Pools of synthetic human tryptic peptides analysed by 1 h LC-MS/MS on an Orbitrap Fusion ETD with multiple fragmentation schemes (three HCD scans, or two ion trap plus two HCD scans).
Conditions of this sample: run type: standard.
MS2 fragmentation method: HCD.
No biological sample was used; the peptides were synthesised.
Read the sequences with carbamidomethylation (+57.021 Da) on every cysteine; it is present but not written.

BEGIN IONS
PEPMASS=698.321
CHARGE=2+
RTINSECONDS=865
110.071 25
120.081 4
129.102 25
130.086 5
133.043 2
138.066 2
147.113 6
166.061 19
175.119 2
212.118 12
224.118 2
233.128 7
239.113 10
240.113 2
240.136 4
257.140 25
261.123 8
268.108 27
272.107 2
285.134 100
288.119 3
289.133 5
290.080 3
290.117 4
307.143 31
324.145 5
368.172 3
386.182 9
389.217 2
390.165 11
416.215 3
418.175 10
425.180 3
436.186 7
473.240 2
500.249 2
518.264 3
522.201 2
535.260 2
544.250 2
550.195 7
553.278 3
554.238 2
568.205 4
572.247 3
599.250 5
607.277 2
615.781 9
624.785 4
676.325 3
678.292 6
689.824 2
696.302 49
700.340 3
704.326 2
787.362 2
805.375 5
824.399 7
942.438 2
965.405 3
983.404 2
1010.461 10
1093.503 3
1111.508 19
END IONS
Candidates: {"FHTGEKPYECK": 0.99}
Monoisotopic mass: 1394.6289 Da | Intensity explained: 80% | Cleavages seen: 9 of 10 | Measured neutral mass: 1394.627 Da | Stretches of unproven order: G4-E5
Fragment ions:
110.071 → Imm-H
120.081 → Imm-F
129.102 → y1-H2O
130.086 → y1-NH3
133.043 → Imm-C(cam)
147.113 → y1
233.128 → PY-CO internal
239.113 → HT internal
257.140 → a2
261.123 → PY internal
285.134 → b2
288.119 → TGE internal
289.133 → y2-H2O
290.080 → EC internal
290.117 → y2-NH3
307.143 → y2
368.172 → b3-H2O
386.182 → b3
389.217 → KPY internal
390.165 → PYE internal
416.215 → TGEK internal
418.175 → y3-H2O
425.180 → HTGE internal
436.186 → y3
518.264 → EKPY internal
544.250 → a5
550.195 → PYEC internal
554.238 → b5-H2O
572.247 → b5
599.250 → y4
615.781 → y10-H2O^2
624.785 → y10^2
678.292 → y5-H2O
696.302 → y5
700.340 → b6
824.399 → y6
942.438 → b8-H2O
1010.461 → y8
1093.503 → y9-H2O
1111.508 → y9